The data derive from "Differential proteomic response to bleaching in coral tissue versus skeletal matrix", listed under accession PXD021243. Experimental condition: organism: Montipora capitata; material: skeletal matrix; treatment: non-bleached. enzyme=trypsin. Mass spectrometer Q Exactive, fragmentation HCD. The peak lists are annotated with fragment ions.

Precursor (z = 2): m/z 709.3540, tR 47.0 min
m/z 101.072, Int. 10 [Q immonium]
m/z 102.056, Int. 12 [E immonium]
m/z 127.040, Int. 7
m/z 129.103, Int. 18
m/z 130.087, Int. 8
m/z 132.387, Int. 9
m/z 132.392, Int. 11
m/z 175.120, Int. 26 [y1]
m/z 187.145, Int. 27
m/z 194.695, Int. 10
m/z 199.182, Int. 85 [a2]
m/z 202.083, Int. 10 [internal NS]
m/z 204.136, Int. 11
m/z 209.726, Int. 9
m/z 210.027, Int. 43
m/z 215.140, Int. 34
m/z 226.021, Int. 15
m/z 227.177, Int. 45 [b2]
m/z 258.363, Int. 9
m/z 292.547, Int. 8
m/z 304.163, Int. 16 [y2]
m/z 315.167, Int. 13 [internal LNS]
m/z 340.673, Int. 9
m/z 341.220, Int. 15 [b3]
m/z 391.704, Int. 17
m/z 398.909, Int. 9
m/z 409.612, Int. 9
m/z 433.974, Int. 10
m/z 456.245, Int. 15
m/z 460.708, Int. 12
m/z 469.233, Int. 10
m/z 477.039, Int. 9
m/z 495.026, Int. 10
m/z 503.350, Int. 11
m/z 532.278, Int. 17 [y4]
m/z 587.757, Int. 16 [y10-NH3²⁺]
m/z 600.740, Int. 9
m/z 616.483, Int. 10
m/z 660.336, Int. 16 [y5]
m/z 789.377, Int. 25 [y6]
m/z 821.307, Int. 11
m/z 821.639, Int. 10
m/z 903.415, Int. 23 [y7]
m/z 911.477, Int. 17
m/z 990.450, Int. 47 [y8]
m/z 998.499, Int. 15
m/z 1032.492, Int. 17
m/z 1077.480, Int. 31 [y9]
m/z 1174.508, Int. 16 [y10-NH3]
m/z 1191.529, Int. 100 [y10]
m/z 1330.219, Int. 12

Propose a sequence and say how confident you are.
* ILNSSNEQDLER (confidence 99%)